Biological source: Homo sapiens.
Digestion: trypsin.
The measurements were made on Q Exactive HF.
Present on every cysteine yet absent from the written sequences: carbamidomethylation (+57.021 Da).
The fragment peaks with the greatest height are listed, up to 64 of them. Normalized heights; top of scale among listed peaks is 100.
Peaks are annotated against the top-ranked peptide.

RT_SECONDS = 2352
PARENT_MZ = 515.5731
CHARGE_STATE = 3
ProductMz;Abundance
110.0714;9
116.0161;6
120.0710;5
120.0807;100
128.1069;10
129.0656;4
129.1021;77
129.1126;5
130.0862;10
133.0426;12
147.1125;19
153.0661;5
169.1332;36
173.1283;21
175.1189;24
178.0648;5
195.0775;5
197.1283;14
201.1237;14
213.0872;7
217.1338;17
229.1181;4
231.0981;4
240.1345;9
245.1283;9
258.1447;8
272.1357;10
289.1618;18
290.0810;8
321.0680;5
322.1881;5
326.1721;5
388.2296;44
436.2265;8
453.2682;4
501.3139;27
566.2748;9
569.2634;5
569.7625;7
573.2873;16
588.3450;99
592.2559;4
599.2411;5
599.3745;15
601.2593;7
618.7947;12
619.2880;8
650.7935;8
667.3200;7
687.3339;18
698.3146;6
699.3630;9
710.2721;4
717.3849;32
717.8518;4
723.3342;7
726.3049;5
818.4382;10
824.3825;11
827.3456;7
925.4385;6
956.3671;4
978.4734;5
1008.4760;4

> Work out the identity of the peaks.
110.0714 → imm H
120.0807 → imm F
129.1126 → imm R
175.1189 → y1
217.1338 → a2
245.1283 → b2
322.1881 → y2
326.1721 → internal PVE
436.2265 → y3
569.2634 → y9-CH4SO++
569.7625 → y9-CH4SO++ iso1
573.2873 → y4
592.2559 → y9-H2O++
601.2593 → y9++
618.7947 → y10-CH4SO++
650.7935 → y10++
687.3339 → y5
824.3825 → y6
925.4385 → y7
1008.4760 → y8-CH4SO

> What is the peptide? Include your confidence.
FPVEM(+15.99)THNHNFR
Assignment confidence: almost certain, 99%